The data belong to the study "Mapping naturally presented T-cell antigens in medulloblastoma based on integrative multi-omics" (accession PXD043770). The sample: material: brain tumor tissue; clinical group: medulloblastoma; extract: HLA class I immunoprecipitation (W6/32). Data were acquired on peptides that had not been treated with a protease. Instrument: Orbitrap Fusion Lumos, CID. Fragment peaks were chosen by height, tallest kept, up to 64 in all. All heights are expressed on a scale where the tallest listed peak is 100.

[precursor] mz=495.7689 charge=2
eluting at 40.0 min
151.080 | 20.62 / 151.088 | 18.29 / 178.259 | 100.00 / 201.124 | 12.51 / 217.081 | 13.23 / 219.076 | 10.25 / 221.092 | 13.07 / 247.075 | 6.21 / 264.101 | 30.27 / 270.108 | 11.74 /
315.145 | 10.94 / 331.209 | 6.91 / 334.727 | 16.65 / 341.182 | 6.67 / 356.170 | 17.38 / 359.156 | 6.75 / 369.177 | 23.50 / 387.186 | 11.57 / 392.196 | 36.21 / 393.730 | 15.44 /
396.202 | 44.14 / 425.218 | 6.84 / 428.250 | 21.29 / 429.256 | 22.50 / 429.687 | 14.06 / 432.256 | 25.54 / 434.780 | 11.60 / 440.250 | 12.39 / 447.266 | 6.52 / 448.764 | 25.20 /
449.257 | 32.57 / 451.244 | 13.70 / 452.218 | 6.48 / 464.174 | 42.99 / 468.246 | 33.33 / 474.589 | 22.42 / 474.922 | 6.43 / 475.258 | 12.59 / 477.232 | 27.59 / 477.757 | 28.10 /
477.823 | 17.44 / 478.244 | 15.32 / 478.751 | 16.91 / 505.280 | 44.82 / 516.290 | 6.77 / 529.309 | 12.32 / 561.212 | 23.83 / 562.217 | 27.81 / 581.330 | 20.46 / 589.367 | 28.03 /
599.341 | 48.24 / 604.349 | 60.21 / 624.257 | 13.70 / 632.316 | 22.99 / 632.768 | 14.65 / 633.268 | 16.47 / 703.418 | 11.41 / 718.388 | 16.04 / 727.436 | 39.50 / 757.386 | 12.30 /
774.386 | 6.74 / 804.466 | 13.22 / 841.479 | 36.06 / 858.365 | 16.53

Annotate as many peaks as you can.
* 264.101 = y2 +NM
* 392.196 = y3 +K
* 505.280 = y4 +L
* 604.349 = y5 +V
* 703.418 = y6 +V
* 804.466 = y7 +T
* 387.186 = b4
* 599.341 = b6 +VL
* 727.436 = b7 +K
* 841.479 = b8 +N
* 247.075 = y2-NH3
* 393.730 = y7-H2O(2+)
* 270.108 = b3-H2O
* 369.177 = b4-H2O
* 468.246 = b5-H2O
* 581.330 = b6-H2O

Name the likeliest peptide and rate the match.
GETVVLKNM
Estimated probability: 99%

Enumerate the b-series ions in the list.
b4, b6, b7 and b8.

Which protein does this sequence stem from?
Tenascin-R (TNR, Q92752), residues 5 to 13.